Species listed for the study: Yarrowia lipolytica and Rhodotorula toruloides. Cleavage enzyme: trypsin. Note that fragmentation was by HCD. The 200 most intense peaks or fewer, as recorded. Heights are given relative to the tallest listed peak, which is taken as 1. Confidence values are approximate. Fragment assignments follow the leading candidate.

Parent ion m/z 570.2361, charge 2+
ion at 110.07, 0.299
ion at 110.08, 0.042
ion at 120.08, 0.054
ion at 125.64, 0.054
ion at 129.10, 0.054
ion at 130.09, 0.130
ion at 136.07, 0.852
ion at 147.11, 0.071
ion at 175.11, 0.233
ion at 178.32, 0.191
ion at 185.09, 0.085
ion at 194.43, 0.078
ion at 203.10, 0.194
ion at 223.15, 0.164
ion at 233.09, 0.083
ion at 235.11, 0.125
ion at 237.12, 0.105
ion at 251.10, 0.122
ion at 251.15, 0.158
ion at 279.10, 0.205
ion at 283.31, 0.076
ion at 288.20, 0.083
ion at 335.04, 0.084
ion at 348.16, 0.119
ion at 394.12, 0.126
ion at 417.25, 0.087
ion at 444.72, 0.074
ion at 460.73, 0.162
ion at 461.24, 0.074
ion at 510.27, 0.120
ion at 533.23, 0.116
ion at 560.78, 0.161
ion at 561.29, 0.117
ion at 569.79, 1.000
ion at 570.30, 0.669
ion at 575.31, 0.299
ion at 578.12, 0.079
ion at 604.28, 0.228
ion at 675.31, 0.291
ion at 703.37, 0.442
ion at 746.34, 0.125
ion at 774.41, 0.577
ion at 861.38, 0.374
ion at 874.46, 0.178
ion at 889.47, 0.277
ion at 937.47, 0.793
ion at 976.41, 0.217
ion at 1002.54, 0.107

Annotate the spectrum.
147.11 y1 | 533.23 y4 | 604.28 y5 | 675.31 y6 | 746.34 y7 | 861.38 y8 | 976.41 y9 | 279.10 b2 | 394.12 b3 | 129.10 y1-18 | 130.09 y1-17 | 251.10 a2 | 136.07 imm(Y)

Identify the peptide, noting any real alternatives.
{"YDDAAAAC[Nethylmaleimide]SK": 0.99}

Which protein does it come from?
FGENESH: predicted gene_9.175 protein (FGENESH: predicted gene_9.175, A0A0K3CJ51, Rhodotorula toruloides), residues 217 to 226; the same sequence is also encoded elsewhere (other genes: 3).

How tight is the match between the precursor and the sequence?
m/z (calc) = 570.2373; error = -2.1 ppm.

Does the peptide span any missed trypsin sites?
Count: 0.